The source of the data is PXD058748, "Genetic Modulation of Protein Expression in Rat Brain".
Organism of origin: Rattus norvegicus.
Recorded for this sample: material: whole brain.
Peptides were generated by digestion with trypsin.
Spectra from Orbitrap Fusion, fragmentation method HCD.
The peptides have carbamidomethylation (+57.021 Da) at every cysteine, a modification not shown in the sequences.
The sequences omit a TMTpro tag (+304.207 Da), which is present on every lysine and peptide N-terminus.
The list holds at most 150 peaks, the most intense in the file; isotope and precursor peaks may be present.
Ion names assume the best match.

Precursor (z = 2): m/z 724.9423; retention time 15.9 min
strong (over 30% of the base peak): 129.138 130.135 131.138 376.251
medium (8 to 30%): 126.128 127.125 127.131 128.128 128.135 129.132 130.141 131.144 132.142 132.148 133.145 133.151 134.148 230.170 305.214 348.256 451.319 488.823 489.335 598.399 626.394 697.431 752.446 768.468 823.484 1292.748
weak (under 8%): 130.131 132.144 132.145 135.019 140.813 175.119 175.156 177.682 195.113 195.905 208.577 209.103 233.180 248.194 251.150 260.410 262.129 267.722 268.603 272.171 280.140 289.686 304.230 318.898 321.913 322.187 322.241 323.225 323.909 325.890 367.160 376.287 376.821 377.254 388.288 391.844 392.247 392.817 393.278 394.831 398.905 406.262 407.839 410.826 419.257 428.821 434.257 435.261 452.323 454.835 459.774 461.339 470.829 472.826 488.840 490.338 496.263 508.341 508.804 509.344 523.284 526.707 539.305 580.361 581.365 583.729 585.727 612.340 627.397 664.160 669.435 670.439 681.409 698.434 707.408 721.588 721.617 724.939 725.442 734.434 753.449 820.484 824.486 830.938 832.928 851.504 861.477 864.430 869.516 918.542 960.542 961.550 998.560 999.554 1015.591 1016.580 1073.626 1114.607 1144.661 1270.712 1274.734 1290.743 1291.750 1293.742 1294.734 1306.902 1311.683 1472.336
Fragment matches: 126.128 tag reporter, 127.125 tag reporter, 127.131 tag reporter, 128.128 tag reporter, 128.135 tag reporter, 129.132 tag reporter, 129.138 tag reporter, 130.131 tag reporter, 130.135 tag reporter, 130.141 tag reporter, 131.138 tag reporter, 131.144 tag reporter, 132.142 tag reporter, 132.144 tag reporter, 132.145 tag reporter, 132.148 tag reporter, 133.145 tag reporter, 133.151 tag reporter, 134.148 tag reporter, 209.103 internal HA, 251.150 internal LH, 280.140 internal HAA, 305.214 tag ion, 322.187 internal LHA, 348.256 a1, 376.251 b1, 377.254 b1 13C, 451.319 y1, 452.323 y1 13C, 461.339 a2, 489.335 b2, 490.338 b2 13C, 580.361 y2, 581.365 y2 13C, 598.399 a3, 626.394 b3, 627.397 b3 13C, 669.435 a4, 670.439 a4 13C, 681.409 y3, 697.431 b4, 698.434 b4 13C, 724.939 precursor²⁺, 725.442 precursor²⁺ 13C, 734.434 y4-H2O, 752.446 y4, 753.449 y4 13C, 768.468 b5, 823.484 y5, 824.486 y5 13C, 851.504 b6-H2O, 869.516 b6, 960.542 y6, 961.550 y6 13C, 998.560 b7, 999.554 b7 13C, 1073.626 y7
Suggested sequence: ALHAATEK (firm)
Modifications: only the fixed ones
Formula: C52[13C]14H111N13[15N]4O18
Bonds covered: 7 of 7
Precursor neutral mass: 1447.870 Da
Order taken from the database: none